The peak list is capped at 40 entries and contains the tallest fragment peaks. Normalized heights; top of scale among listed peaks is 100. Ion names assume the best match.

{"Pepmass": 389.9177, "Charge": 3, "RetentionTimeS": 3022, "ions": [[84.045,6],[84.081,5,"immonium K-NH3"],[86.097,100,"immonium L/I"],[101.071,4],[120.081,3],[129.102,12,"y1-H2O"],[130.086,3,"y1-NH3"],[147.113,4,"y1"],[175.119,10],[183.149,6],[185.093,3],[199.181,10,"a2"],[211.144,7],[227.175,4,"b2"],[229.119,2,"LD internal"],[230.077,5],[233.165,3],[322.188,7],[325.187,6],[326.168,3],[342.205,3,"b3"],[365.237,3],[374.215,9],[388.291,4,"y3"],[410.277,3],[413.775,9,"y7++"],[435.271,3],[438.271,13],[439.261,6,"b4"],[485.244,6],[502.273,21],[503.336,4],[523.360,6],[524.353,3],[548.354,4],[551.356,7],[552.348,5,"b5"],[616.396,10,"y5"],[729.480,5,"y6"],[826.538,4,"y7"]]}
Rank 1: ILDPLIDIKK (confidence 99%)
Modifications: none; Theoretical neutral mass: 1166.7275 Da; Precursor error: +3.3 ppm; Backbone bonds with an ion: 6 of 9; Stretches of unproven order: I6-D7, I8-K9
Further peaks fit a co-eluting peptide: LPLNLIQAQR (3+, m/z 389.24): 175.119 = y1 | 211.144 = b2 | 374.215 = y3 | 438.271 = b4 | 502.273 = y4 | 551.356 = b5

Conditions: The biological source of the sample is Maribacter sp. MAR_2009_72. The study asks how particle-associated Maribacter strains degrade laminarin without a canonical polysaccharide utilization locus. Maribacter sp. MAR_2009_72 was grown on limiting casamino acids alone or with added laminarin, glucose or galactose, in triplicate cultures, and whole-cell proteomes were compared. Sample details: strain: MAR_2009_72 (DSM 29384); material: cells; medium: HaHa_100V with 0.3 g/L casamino acids; treatment: galactose; dose: 2 g/L; time: harvest at OD600 0.25. The sample was digested using trypsin. The instrument in this experiment was Q Exactive HF; ions were fragmented by HCD.